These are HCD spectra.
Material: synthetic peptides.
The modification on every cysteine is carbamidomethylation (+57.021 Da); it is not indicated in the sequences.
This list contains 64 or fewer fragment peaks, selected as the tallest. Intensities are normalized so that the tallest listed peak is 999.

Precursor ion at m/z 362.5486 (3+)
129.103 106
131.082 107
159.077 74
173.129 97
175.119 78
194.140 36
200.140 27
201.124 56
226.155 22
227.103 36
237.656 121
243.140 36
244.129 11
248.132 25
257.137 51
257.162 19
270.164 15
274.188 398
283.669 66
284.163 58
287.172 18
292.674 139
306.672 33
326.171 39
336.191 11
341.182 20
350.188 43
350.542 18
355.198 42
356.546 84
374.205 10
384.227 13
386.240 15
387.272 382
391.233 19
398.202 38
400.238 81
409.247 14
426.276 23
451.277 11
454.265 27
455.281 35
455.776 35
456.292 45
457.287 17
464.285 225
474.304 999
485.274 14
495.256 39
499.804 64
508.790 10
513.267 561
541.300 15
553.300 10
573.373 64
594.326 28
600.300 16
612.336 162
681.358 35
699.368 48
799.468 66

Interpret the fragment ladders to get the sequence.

The precursor appears at m/z 362.5486 with charge 3+; its neutral mass is 1084.624 Da.

y ions, from the C-terminus, starting at water plus a proton (19.018):
y1 175.119: +156.101 = R
y2 274.188: +99.069 = V
y3 387.272: +113.084 = L/I
y4 474.304: +87.032 = S
y5 573.373: +99.069 = V
y7 799.468: +226.095 = a gap that may be E + P (this step gives no order)
Whole peptide (MH+) minus the last y ion: 286.16 = a gap of unknown composition

b ions: N-terminus first, starting mass one proton (1.007):
b2 159.077: +158.070 = a gap that may be A + S, or G + T (this step gives no order)
b3 287.172: +128.095 = K
b4 384.227: +97.055 = P
b5 513.267: +129.040 = E
b6 612.336: +99.069 = V
b7 699.368: +87.032 = S
Gap between the last b ion and the whole peptide (MH+, less water): 368.25 = a gap of unknown composition

Putting the steps together: [158.070 Da]KPEVSLVR. This is not a full sequence. L is written for L/I.

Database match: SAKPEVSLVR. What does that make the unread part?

SA weighs 158.069, for the gap of 158.070.
Its calculated mass is 1084.624 Da, and the precursor gives 1084.624.

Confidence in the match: 0.99
Annotated peaks:
| m/z | ion |
|---|---|
| 175.119 | y1 |
| 274.188 | y2 |
| 387.272 | y3 |
| 194.140 | y3++ |
| 474.304 | y4 |
| 237.656 | y4++ |
| 573.373 | y5 |
| 799.468 | y7 |
| 400.238 | y7++ |
| 464.285 | y8++ |
| 499.804 | y9++ |
| 159.077 | b2 |
| 287.172 | b3 |
| 384.227 | b4 |
| 513.267 | b5 |
| 257.137 | b5++ |
| 612.336 | b6 |
| 306.672 | b6++ |
| 699.368 | b7 |
| 350.188 | b7++ |
| 257.162 | y2-NH3 |
| 456.292 | y4-H2O |
| 391.233 | y7-H2O++ |
| 455.281 | y8-H2O++ |
| 455.776 | y8-NH3++ |
| 495.256 | b5-H2O |
| 248.132 | b5-H2O++ |
| 594.326 | b6-H2O |
| 681.358 | b7-H2O |
| 341.182 | b7-H2O++ |
| 131.082 | a2 |
| 485.274 | a5 |
| 356.546 | precursor-H2O+++ |
| 173.129 | internal SL-CO |
| 200.140 | internal AK |
| 201.124 | internal SL |
| 226.155 | internal KP |
| 227.103 | internal PE |
| 326.171 | internal PEV |
| 355.198 | internal KPE |
| 454.265 | internal KPEV |